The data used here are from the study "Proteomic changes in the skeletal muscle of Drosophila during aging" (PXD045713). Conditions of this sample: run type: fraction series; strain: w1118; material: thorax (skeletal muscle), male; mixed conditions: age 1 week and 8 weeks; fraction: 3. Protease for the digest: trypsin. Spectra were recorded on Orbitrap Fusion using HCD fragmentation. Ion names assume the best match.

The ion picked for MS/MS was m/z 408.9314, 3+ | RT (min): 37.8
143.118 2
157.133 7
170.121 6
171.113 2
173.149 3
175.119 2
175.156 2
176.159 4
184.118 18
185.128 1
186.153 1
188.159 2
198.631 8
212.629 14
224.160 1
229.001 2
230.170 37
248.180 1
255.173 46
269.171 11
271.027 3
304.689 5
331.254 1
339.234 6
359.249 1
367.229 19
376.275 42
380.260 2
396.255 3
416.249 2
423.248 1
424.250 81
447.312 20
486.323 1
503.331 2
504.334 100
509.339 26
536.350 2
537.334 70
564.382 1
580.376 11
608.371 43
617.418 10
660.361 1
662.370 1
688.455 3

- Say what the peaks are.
  y1+ (376.275), y2+ (447.312), y2++ (224.160), y3+ (504.334), y4+ (617.418), y5+ (688.455), b1+ (367.229), b1++ (184.118), b2+ (424.250), b2++ (212.629), b3+ (537.334), b3++ (269.171), b4+ (608.371), b4++ (304.689), y1-NH3+ (359.249), y3-H2O+ (486.323), a1+ (339.234), a2+ (396.255), a3+ (509.339), a4+ (580.376), int GL-CO (143.118), int LA-CO (157.133), int GL (171.113), int LA (185.128), intact tag (230.170)

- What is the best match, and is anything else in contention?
  [TMT6plex]-HGLAIGAK[TMT6plex] (secure, 99%)

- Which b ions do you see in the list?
  b1, b2, b3 and b4.

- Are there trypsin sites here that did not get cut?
  Zero.

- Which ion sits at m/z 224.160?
  The peak at m/z 224.160 is y2++: the last 2 residues (AK), charge 2+.